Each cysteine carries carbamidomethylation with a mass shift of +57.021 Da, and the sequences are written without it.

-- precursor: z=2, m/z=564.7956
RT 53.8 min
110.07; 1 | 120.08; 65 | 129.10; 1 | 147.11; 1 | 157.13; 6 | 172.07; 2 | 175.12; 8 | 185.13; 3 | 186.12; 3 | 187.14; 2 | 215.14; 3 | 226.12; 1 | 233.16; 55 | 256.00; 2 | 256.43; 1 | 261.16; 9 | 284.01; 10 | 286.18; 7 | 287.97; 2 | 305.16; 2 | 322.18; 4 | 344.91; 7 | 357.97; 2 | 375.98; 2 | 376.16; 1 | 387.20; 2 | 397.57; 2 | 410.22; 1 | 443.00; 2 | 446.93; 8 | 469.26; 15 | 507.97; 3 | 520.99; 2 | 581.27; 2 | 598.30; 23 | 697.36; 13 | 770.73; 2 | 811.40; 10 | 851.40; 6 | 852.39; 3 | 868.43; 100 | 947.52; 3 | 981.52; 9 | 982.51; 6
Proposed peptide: FLGNVEFFR (0.99)
Mass error: +0.2 ppm; Bond coverage: 8 of 8; From protein: Protrudin (ZFYVE27, Q5T4F4); Protein positions: 213-221; Taxon: Homo sapiens; Neutral mass: 1127.577 Da; Order not fixed by the main ion series: none
Fragment assignments:
- 868.43: y7
- 120.08: Imm-F
- 233.16: a2
- 598.30: y4
- 469.26: y3
- 697.36: y5
- 811.40: y6
- 261.16: b2
- 981.52: y8
- 175.12: y1
- 851.40: y7-NH3
- 322.18: y2
- 172.07: internal-GN
- 581.27: y4-NH3
- 305.16: y2-NH3

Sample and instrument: Sample source (organism): Homo sapiens. Fragmentation by HCD.